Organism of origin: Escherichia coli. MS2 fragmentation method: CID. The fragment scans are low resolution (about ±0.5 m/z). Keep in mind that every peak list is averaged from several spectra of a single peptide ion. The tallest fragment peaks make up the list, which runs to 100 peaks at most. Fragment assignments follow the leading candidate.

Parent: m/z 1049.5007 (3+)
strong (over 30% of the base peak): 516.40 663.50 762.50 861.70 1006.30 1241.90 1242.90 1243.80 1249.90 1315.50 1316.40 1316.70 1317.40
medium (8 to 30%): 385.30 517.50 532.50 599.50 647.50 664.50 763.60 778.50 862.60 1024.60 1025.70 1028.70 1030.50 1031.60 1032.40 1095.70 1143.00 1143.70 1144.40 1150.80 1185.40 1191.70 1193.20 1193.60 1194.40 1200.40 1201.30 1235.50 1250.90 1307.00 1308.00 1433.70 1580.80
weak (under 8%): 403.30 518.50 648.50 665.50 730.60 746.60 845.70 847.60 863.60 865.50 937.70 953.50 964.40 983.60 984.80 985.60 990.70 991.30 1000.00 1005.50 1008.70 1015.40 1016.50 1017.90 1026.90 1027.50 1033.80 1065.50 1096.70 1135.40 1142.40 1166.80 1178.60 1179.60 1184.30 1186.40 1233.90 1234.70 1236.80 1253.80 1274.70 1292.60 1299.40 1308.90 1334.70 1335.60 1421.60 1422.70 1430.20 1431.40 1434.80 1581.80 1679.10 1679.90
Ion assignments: 516.40 = y4, 663.50 = y5, 762.50 = y6, 861.70 = y7, 1024.60 = y8, 1095.70 = y9, 1166.80 = y10, 1253.80 = y11, 984.80 = y18^2, 1185.40 = y22^2, 778.50 = b7, 865.50 = b8, 1292.60 = b12, 1143.70 = b22^2, 1193.20 = b23^2, 1316.40 = b25^2, 1430.20 = b27^2, 1274.70 = b12-H2O, 517.50 = y4 isotope, 664.50 = y5 isotope, 763.60 = y6 isotope, 862.60 = y7 isotope, 1025.70 = y8 isotope, 1096.70 = y9 isotope
Proposed peptide: MMLTDSVSSVQIEDAASQSAAYVVM[Oxidation]PMRL
P(correct): 0.80
Next best: MMLTDSVSSVQIEDAASQSAAYVVMPM[Oxidation]RL (confidence 0.15)
Protein's organism: Escherichia coli